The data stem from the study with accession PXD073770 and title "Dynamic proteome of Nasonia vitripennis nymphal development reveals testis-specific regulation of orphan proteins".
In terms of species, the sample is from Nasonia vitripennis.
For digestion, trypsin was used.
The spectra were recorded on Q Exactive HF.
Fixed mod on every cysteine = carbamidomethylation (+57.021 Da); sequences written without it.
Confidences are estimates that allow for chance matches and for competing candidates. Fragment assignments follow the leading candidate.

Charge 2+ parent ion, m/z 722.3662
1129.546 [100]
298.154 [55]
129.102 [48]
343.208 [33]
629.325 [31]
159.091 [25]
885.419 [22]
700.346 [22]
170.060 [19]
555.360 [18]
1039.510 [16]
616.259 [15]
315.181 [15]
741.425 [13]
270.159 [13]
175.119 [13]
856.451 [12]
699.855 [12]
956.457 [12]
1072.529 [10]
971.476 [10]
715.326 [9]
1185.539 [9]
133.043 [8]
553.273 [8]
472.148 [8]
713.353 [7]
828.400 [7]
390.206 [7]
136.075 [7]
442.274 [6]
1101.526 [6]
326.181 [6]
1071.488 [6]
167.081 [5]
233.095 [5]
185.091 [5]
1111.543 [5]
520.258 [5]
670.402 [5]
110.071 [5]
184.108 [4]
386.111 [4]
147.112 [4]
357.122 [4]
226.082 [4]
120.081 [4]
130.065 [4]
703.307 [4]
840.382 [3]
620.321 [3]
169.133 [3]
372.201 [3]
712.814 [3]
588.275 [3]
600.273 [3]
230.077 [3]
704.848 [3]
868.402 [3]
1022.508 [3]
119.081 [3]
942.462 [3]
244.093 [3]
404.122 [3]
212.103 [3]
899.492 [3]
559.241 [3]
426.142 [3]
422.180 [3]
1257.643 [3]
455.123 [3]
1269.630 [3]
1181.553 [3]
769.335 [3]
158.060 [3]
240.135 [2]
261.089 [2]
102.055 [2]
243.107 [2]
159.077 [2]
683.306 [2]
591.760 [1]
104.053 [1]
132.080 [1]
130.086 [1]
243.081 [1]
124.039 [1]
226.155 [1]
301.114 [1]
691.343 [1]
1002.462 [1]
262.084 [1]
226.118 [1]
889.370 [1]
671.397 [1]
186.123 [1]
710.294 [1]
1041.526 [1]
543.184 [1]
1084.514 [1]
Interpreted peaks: y1+ (175.119), y3+ (343.208), y4+ (442.274), y5+ (555.360), y7+ (741.425), y8+ (856.451), y9+ (971.476), y10+ (1072.529), y11+ (1129.546), y12+ (1257.643), y12++ (629.325), b2+ (315.181), b3+ (372.201), b5+ (588.275), b6+ (703.307), b8+ (889.370), b9+ (1002.462), b10+ (1101.526), y3-NH3+ (326.181), y11-H2O+ (1111.543), y12-H2O++ (620.321), b2-NH3+ (298.154), b11-NH3+ (1181.553), prec-H2O++ (713.353), int GT (159.077), int KG (186.123), Imm-W (159.091)
Suggested sequence: WKGTDDADLVPAR
Certainty: secure, 99%
Lower-ranked matches: none found
Chemical formula: C63H98N18O21
Precursor error: +1.7 ppm
Bonds covered: 10 of 12
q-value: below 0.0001
From protein: Heterochromatin protein 1 (100113560, A0A7M7GFS1)
Location: 137-149
Protein's organism: Nasonia vitripennis
Neutral mass: 1442.718 Da
Another precursor seems to contribute: EMNDAGQFYTNR, 2+, precursor 723.31. Ions: b2+ (261.089), y3+ (390.206), y4+ (553.273), y6+ (828.400), y7+ (885.419), y8+ (956.457), y9+ (1071.488)